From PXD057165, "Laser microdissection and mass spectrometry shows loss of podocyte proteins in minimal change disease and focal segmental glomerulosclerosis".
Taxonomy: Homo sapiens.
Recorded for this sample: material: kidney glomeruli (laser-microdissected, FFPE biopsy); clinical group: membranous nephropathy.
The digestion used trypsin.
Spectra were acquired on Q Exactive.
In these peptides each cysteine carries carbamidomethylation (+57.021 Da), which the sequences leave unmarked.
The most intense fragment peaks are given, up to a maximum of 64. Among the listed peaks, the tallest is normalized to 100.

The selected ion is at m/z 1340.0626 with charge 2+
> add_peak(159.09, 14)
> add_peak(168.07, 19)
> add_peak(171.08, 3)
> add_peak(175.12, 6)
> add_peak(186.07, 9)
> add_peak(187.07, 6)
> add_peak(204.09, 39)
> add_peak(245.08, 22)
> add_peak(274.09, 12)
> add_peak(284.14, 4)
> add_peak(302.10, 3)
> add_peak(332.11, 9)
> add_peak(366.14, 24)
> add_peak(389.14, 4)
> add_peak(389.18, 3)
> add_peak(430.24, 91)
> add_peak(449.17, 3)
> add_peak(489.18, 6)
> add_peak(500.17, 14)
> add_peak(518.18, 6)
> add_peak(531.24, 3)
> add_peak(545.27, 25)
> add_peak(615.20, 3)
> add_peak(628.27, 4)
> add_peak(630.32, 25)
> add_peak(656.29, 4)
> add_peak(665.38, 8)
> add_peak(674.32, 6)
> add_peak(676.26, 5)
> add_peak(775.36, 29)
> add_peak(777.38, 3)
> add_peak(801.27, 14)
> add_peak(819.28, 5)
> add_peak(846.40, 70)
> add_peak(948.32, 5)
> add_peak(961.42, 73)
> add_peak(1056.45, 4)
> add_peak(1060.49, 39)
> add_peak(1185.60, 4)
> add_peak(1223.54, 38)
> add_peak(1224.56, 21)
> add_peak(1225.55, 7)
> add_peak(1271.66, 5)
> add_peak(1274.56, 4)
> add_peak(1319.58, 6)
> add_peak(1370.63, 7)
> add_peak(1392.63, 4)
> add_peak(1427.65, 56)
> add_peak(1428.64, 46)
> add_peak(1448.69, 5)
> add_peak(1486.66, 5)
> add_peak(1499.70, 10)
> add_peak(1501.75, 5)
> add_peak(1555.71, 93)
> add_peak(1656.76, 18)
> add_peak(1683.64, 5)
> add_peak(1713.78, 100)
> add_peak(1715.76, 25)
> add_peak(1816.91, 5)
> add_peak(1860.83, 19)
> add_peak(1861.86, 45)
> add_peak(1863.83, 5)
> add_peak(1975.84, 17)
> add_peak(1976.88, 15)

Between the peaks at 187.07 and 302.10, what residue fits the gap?
Gap 115.03: aspartate (D), residue mass 115.03.

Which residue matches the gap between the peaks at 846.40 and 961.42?
The interval measures 115.02 and matches aspartate (D), residue mass 115.03.

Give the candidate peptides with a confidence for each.
GEDESWDFGTGAGFYVDATEDPWK [0.99]

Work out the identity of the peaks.
  159.09 imm(W)
  187.07 b2
  245.08 int(ED)
  284.14 int(PW)
  302.10 b3
  332.11 int(DES)
  430.24 y3
  500.17 b5-H2O
  518.18 b5
  545.27 y4
  674.32 y5
  775.36 y6
  801.27 b7-H2O
  819.28 b7
  846.40 y7
  961.42 y8
  1060.49 y9
  1370.63 y11
  1427.65 y12
  1555.71 y14
  1656.76 y15
  1713.78 y16
  1860.83 y17
  1975.84 y18

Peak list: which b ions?
b2, b3, b5 and b7.